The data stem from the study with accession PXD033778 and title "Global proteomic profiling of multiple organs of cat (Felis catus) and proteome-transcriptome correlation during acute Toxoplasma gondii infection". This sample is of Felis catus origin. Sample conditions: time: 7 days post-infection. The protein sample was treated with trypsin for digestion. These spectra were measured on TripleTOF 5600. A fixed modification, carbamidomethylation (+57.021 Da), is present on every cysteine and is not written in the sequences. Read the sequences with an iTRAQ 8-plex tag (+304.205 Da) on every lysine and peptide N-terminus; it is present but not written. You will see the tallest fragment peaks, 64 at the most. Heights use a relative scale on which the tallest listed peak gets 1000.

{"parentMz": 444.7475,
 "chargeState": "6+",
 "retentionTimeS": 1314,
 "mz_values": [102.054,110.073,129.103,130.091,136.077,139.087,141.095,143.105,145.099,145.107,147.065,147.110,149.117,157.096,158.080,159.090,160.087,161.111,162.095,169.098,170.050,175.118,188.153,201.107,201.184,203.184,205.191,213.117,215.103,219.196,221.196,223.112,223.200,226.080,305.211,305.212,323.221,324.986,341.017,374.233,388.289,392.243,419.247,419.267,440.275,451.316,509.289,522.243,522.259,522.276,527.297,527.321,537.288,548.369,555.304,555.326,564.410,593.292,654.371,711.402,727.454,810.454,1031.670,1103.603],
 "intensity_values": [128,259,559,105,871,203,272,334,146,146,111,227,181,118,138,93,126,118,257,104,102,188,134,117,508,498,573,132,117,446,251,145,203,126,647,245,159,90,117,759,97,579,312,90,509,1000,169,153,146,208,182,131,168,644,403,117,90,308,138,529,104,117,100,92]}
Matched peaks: y(1) 451.316, y(2) 548.369, b(1) 392.243, b(2) 555.304, b(3) 654.371, b(4) 711.402, b(5) 810.454, b(2)-H2O 537.288, Imm-E 102.054, Imm-Y 136.077, intact tag 305.211
First choice: SYVGVVDGENEKETPK (confidence 90%)
Molecular formula: C96[13C]21H191N28[15N]3O38 | Explained intensity: 32% | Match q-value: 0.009 | Protein's organism: Felis catus | Order not fixed by the main ion series: V6-T14